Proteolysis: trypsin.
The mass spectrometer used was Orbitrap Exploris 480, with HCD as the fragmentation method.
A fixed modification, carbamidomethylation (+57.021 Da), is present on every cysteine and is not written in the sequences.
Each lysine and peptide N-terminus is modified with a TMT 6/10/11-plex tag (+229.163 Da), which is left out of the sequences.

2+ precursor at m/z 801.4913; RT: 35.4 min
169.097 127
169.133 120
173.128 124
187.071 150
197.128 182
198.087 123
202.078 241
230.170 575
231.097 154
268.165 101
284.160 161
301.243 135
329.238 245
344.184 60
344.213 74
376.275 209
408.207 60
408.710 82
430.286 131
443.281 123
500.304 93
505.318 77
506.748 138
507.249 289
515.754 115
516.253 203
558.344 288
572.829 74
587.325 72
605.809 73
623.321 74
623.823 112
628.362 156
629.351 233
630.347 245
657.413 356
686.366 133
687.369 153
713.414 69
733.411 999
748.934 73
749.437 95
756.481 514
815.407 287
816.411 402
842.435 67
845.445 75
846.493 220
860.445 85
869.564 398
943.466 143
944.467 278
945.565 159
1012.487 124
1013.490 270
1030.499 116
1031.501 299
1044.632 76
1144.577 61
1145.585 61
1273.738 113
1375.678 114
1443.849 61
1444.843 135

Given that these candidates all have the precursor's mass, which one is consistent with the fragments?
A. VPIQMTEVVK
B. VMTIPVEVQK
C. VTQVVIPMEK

Choice C (VTQVVIPMEK). Matched b and y fragment ions: 3 for A, 3 for B and 13 for C.

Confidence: 99%
Peaks accounted for: 230.170 (cleaved tag) | 301.243 (a1) | 329.238 (b1) | 376.275 (y1) | 430.286 (b2) | 505.318 (y2) | 558.344 (b3) | 628.362 (y9-H2O++) | 657.413 (b4) | 733.411 (y4) | 756.481 (b5) | 846.493 (y5) | 869.564 (b6) | 945.565 (y6) | 1044.632 (y7) | 1273.738 (y9)